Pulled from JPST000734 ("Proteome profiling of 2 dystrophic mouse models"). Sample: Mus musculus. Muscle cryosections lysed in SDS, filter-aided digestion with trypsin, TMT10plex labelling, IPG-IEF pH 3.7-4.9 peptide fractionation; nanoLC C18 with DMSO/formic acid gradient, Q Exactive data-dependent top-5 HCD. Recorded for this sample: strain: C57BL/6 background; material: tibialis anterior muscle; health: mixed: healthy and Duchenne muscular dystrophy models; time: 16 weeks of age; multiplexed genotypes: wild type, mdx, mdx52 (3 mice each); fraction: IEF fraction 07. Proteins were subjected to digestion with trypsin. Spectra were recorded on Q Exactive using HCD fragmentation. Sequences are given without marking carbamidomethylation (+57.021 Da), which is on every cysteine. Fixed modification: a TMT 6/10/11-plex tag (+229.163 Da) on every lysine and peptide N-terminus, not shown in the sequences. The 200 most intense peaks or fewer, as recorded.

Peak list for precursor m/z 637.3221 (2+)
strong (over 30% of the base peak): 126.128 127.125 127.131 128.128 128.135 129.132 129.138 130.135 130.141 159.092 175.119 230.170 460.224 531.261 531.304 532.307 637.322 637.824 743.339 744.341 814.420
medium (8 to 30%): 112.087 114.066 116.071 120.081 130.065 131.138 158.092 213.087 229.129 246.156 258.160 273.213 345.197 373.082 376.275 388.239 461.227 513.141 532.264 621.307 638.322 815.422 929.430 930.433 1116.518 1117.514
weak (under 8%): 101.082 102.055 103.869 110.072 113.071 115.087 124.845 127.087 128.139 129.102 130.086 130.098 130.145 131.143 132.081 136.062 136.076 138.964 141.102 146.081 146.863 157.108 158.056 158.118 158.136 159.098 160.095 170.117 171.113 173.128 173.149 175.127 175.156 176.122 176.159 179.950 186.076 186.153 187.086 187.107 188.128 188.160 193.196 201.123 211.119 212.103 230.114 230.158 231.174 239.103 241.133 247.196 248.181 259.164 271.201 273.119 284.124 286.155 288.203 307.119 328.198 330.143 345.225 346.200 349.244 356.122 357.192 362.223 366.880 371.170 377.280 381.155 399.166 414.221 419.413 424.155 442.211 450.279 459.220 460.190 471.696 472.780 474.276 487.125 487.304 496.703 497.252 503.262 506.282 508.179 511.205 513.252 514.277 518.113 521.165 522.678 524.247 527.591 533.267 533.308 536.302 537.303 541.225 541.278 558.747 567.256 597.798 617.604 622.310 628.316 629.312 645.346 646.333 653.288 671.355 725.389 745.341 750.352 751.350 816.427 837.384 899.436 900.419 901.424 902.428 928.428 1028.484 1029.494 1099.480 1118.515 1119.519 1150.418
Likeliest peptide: DDAPDWVAR
ID confidence: 0.99
Monoisotopic mass: 1272.6302 Da | Protein match: Amidophosphoribosyltransferase (Ppat, Q8CIH9)
Labelled peaks:
| m/z | ion |
|---|---|
| 175.119 | y1 |
| 246.156 | y2 |
| 345.225 | y3 |
| 531.304 | y4 |
| 646.333 | y5 |
| 814.420 | y7 |
| 345.197 | b1 |
| 460.224 | b2 |
| 531.261 | b3 |
| 628.316 | b4 |
| 743.339 | b5 |
| 1028.484 | b7 |
| 157.108 | y1-H2O |
| 158.092 | y1-NH3 |
| 229.129 | y2-NH3 |
| 328.198 | y3-NH3 |
| 514.277 | y4-NH3 |
| 442.211 | b2-H2O |
| 513.252 | b3-H2O |
| 503.262 | a3 |
| 637.322 | precursor²⁺ |
| 171.113 | internal VA |
| 213.087 | internal PD |
| 258.160 | internal WV-CO |
| 284.124 | internal DAP |
| 286.155 | internal WV |
| 357.192 | internal WVA |
| 399.166 | internal PDW |
| 112.087 | immonium R-NH3 |
| 159.092 | immonium W |
| 230.170 | cleaved tag |
| 126.128 | tag reporter |
| 127.125 | tag reporter |
| 127.131 | tag reporter |
| 128.128 | tag reporter |
| 128.135 | tag reporter |
| 128.139 | tag reporter |
| 129.132 | tag reporter |
| 129.138 | tag reporter |
| 130.135 | tag reporter |
| 130.141 | tag reporter |
| 130.145 | tag reporter |
| 131.138 | tag reporter |
| 131.143 | tag reporter |
| 160.095 | immonium W+i |
| 176.122 | y1+i |
| 231.174 | cleaved tag+i |
| 259.164 | internal WV-CO+i |
| 346.200 | b1+i |
| 461.227 | b2+i |
| 532.264 | b3+i |
| 532.307 | y4+i |
| 533.267 | b3+2i |
| 533.308 | y4+2i |
| 637.824 | precursor²⁺+i |
| 638.322 | precursor²⁺+2i |
| 744.341 | b5+i |
| 745.341 | b5+2i |
| 815.422 | y7+i |
| 816.427 | y7+2i |
| 1029.494 | b7+i |